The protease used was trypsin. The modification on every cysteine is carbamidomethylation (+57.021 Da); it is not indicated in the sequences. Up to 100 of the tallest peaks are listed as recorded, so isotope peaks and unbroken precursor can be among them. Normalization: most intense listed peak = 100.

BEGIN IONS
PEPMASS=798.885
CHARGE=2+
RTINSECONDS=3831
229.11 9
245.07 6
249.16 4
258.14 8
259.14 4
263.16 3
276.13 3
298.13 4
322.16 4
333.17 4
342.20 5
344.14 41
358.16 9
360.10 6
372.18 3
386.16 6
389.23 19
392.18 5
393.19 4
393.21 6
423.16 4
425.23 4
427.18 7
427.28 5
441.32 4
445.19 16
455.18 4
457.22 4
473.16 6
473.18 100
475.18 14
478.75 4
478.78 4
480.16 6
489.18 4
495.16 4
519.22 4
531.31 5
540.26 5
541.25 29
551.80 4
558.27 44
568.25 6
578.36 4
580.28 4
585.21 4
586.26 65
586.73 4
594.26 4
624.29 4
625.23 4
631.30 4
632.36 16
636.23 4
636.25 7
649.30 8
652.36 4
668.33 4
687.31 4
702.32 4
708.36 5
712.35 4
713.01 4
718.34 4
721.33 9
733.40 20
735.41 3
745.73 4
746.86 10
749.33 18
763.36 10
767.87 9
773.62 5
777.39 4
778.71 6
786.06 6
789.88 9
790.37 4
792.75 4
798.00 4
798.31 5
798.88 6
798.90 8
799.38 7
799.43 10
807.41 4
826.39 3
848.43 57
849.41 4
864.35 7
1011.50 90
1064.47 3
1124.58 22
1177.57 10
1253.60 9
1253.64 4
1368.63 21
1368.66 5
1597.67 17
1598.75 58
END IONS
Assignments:
229.11 → b2+
258.14 → y2-H2O+
344.14 → b3+
358.16 → internal LN[Deamidated]E
389.23 → y3+
392.18 → internal LYD
445.19 → a4+
455.18 → b4-H2O+
473.18 → b4+
531.31 → y5+
558.27 → a5+
568.25 → b5-H2O+
586.26 → b5+
632.36 → y6+
721.33 → a6+
733.40 → y7+
749.33 → b6+
789.88 → prec-H2O++
790.37 → prec-NH3++
798.88 → prec++
799.38 → prec++ 13C
848.43 → y8+
864.35 → b7+
1011.50 → y9+
1124.58 → y10+
1253.64 → y11+
1368.66 → y12+
Interpretation: DLN[Deamidated]ELYDTTAALEK
Probability: 50%
Alternatives: DIN[Deamidated]ELYDTTAAIEK 50%
These differ only by I and L, which have the same mass.
Observed mass: 1595.755 Da